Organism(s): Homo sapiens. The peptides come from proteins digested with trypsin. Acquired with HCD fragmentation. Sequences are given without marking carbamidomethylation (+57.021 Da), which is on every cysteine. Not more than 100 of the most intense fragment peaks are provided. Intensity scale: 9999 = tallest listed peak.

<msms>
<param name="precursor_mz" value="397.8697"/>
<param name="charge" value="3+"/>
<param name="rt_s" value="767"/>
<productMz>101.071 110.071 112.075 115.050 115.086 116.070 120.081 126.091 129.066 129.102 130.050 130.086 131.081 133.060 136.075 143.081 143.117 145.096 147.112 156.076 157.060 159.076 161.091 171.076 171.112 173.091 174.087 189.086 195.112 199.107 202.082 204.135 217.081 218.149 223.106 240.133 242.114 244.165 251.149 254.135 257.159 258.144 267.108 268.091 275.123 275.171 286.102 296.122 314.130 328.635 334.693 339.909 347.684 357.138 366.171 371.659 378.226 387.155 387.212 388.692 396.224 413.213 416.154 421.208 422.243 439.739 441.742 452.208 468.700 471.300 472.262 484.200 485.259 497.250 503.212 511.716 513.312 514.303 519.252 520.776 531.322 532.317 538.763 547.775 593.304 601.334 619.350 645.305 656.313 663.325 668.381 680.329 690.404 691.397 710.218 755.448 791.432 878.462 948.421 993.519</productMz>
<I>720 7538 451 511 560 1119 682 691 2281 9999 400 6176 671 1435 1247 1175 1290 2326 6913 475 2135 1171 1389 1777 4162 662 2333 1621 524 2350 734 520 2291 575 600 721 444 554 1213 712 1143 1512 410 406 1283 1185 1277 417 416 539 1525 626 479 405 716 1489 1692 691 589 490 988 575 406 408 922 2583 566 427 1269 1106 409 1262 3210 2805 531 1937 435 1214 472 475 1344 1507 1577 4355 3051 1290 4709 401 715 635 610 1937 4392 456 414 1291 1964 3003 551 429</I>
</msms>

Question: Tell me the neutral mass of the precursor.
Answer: Take the m/z, subtract 1.00728, multiply what remains by 3, and you get 1190.587 Da.

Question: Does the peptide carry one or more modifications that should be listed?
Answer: None.

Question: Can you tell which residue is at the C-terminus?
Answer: That is lysine (K).

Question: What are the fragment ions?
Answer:
y1-H2O+ 129.102
y1-NH3+ 130.086
y3++ 145.096
y1+ 147.112
a2+ 171.112
b2+ 199.107
y2+ 218.149
b3-H2O+ 296.122
b3+ 314.130
y8-H2O++ 387.212
y8++ 396.224
y9++ 439.739
b9++ 452.208
b5-H2O+ 484.200
y10++ 497.250
y5-H2O+ 514.303
y5+ 532.317
y11-H2O++ 538.763
y11++ 547.775
y6-H2O+ 601.334
y6+ 619.350
y8+ 791.432
y9+ 878.462

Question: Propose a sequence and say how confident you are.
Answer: {"PTDSTASSRAAK": 0.99}

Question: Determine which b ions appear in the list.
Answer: b2, b3 and b9.

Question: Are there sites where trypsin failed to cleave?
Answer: 1, located after R9.